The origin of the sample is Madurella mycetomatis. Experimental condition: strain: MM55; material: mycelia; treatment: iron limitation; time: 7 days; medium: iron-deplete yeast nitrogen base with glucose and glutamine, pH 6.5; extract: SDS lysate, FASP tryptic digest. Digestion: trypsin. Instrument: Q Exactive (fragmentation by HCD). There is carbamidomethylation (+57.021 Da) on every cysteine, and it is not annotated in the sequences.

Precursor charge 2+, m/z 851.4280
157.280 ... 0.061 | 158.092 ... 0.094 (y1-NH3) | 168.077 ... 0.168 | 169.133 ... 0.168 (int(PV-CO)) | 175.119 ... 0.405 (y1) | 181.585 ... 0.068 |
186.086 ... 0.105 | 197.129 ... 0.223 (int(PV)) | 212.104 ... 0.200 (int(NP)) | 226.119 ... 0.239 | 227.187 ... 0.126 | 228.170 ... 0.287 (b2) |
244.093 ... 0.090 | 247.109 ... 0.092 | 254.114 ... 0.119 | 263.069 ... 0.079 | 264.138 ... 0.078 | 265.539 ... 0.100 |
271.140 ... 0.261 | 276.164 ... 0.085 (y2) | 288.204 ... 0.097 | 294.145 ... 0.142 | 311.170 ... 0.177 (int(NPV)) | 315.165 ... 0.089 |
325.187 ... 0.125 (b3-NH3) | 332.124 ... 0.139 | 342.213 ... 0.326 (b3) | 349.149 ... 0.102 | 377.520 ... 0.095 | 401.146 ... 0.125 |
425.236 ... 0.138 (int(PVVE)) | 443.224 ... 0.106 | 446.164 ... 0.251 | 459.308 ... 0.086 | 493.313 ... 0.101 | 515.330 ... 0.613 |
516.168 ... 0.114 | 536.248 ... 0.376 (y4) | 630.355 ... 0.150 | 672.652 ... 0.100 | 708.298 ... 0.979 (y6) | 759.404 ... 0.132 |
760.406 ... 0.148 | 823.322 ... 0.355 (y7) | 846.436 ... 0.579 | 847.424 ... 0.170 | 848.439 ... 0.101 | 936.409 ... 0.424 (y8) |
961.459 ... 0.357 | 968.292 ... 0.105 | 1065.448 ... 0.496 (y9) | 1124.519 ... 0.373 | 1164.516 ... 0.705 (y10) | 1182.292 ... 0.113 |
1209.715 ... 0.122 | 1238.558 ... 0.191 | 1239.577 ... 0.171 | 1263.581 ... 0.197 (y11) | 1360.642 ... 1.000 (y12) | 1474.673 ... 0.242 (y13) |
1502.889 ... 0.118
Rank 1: VKNPVVELDGDEMTR
Probability correct: 0.99
Next best: none
Modified residues: none
Theoretical neutral mass: 1700.8403 Da
Mass error: +0.7 ppm
Cleavages seen: 11 of 14
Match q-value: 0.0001
Residues whose order the peaks leave open: V1-K2, G10-D11, E12-M13